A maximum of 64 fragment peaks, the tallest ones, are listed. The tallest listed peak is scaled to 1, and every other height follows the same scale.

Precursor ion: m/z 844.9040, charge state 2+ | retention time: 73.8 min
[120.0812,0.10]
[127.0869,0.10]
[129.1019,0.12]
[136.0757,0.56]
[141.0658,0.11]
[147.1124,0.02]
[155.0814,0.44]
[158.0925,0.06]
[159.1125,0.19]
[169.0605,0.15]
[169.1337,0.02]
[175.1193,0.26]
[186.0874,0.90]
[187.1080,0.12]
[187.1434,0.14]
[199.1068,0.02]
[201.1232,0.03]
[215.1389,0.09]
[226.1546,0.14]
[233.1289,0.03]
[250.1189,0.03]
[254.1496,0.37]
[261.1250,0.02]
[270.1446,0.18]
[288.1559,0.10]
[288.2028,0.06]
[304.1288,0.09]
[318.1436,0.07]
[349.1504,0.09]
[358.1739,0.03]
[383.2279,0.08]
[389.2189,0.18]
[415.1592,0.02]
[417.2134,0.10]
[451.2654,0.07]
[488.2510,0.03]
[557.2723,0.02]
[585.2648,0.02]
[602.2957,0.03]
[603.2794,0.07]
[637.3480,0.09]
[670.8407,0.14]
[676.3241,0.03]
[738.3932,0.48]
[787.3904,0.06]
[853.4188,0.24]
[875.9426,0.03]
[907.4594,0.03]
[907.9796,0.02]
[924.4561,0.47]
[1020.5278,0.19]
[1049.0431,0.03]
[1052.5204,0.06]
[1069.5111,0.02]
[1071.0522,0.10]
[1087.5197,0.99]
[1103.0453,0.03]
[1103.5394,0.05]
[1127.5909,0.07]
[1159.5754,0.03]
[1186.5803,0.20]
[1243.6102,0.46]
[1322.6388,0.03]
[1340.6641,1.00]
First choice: ANYPGVYADTWYLR, 0.99
Modifications: none
Chemical formula: C80H109N19O22
Mass error: -3.6 ppm
From protein: Peptidase S1 domain-containing protein (DPMN_035488, A0A9D4M8W1)
Location: 247-260
Organism: Dreissena polymorpha
Stretches of unproven order: A1-N2
Fragment ions: internal-PG-CO at 127.0869; immonium Y at 136.0757; internal-PG at 155.0814; a2 at 158.0925; b2-NH3 at 169.0605; y1 at 175.1193; b2 at 186.0874; internal-YP-CO at 233.1289; internal-PGV at 254.1496; internal-YP at 261.1250; y2 at 288.2028; internal-YPG at 318.1436; b3 at 349.1504; internal-YPGV at 417.2134; y3 at 451.2654; internal-PGVYA at 488.2510; b6-NH3 at 585.2648; b6 at 602.2957; internal-PGVYAD at 603.2794; y4 at 637.3480; y11++ at 670.8407; y5 at 738.3932; y6 at 853.4188; y7 at 924.4561; y8-H2O at 1069.5111; y8 at 1087.5197; y9 at 1186.5803; y10 at 1243.6102; y11 at 1340.6641

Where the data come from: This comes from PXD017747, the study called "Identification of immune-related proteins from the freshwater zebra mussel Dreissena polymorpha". The sample under study is from Dreissena polymorpha. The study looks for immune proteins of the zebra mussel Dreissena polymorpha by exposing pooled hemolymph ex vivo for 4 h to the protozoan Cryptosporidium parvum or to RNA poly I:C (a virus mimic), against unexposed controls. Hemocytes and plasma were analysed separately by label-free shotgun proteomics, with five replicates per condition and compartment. Proteins were subjected to digestion with trypsin. Instrument | Q Exactive HF.